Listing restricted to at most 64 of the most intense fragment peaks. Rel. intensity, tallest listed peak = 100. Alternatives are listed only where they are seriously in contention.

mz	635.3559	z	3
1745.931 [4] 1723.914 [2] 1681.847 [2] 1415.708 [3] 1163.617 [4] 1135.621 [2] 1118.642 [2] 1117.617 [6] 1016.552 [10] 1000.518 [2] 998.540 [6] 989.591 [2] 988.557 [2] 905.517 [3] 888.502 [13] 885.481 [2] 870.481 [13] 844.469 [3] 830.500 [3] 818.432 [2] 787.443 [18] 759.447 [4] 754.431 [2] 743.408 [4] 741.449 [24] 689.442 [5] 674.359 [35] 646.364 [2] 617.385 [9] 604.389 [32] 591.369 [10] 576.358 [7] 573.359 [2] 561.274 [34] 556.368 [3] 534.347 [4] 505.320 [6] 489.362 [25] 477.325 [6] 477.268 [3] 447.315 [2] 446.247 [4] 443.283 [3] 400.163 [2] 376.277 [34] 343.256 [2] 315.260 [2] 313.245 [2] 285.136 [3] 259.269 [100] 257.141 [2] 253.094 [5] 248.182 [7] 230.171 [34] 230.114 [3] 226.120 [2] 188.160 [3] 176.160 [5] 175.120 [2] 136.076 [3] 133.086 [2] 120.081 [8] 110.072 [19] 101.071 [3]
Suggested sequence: [TMT6plex]-TDDLITQFHDIK[TMT6plex]
Certainty: firm, 99%
Could also be: none
PTMs: a TMT 6/10/11-plex tag on the N-terminus and a TMT 6/10/11-plex tag on K12 | Formula: C80[13C]8H140N18[15N]2O26 | Theoretical neutral mass: 1903.0457 Da | Matched intensity: 59% | Cleavages seen: 9 of 11 | From protein: Uncharacterized protein YtqA (ytqA, O35008) | Protein positions: 70-81 | Organism: Bacillus subtilis | Measured neutral mass: 1903.046 Da | Residues whose order the peaks leave open: T1-D2, T6-Q7
Identified fragments: {"y1+": 376.277, "y2+": 489.362, "y3+": 604.389, "y4+": 741.449, "y7+": 1117.617, "b2+": 446.247, "b3+": 561.274, "b4+": 674.359, "b5+": 787.443, "b7+": 1016.552, "b8+": 1163.617, "b10+": 1415.708, "b6-H2O+": 870.481, "b7-H2O+": 998.540, "a4+": 646.364, "a5+": 759.447, "a7+": 988.557, "a8+": 1135.621, "internal-TQ": 230.114, "internal-HD": 253.094, "internal-FH-CO": 257.141, "internal-FH": 285.136, "internal-FHD": 400.163, "imm. Q": 101.071, "imm. H": 110.072, "imm. F": 120.081, "cleaved tag": 230.171}

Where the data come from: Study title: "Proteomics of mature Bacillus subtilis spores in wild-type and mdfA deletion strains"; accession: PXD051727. The biological source of the sample is Bacillus subtilis PY79. The sample: strain: PY79; material: mature spores; extract: high pH reversed-phase peptide fraction; fraction: 4. Enzymatic digestion was performed using trypsin. Measurements were performed with Orbitrap Fusion as the instrument.